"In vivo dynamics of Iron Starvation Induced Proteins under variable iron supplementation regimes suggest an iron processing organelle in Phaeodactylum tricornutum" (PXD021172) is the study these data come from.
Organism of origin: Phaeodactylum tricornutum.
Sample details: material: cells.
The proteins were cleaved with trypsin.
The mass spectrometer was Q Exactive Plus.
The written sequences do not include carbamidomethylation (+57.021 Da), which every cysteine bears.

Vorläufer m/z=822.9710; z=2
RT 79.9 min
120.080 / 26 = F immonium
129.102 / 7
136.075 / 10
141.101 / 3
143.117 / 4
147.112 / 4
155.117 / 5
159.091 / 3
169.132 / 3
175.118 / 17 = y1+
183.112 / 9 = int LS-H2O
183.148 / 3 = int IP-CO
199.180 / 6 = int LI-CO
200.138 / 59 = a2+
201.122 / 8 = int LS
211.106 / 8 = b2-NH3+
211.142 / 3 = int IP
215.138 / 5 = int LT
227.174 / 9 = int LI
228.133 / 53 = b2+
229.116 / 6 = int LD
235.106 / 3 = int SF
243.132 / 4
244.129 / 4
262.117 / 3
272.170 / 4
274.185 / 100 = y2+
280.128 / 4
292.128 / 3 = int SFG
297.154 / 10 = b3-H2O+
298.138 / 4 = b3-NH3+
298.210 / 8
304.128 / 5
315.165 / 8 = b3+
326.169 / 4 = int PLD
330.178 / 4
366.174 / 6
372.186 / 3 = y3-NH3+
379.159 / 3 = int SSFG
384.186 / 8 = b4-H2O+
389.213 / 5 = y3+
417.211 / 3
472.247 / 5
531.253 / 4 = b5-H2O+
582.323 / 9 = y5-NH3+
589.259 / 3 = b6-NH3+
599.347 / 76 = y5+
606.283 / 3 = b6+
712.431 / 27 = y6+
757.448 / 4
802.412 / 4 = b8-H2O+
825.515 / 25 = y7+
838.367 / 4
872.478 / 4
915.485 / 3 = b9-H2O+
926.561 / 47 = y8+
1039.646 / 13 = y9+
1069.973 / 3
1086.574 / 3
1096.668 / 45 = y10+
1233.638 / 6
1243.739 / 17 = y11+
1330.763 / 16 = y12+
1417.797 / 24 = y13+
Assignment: NLSSFGLTLIPLDVR [0.99]
Monoisotopic mass: 1643.9247 Da | Precursor error: +1.7 ppm | Explained intensity: 86% | Backbone bonds with an ion: 12 of 14 | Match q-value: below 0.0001 | Protein match: phosphoenolpyruvate carboxylase (ptpepc2, F1SXA2) | Position in protein: 502-516 | Taxon: Phaeodactylum tricornutum | Measured neutral mass: 1643.927 Da